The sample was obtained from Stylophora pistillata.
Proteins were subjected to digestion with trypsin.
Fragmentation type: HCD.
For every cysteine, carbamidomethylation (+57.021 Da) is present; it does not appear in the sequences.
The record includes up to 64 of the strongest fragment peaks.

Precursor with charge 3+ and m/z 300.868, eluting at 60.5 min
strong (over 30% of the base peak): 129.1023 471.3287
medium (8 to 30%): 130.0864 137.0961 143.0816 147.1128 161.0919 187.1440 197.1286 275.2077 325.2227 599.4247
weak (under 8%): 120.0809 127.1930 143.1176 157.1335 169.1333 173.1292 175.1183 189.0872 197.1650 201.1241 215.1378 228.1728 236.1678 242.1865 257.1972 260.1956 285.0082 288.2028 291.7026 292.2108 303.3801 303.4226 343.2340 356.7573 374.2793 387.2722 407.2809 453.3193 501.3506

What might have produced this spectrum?
STLKPVKK
Certainty: 0.99
Close rivals: none

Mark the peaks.
y1+ at 147.1128 | y2+ at 275.2077 | y3+ at 374.2793 | y4+ at 471.3287 | y4++ at 236.1678 | y5+ at 599.4247 | y6++ at 356.7573 | y7++ at 407.2809 | b2+ at 189.0872 | y1-H2O+ at 129.1023 | y1-NH3+ at 130.0864 | y2-H2O+ at 257.1972 | y4-H2O+ at 453.3193 | y5-NH3++ at 291.7026 | a2+ at 161.0919 | internal KPV at 325.2227 | internal TLK at 343.2340

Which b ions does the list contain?
b2.

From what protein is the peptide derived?
78 kDa glucose-regulated protein (HSPA5, A0A2B4RB99), residues 344 to 351.

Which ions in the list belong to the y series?
y1, y2, y3, y4, y5, y6 and y7.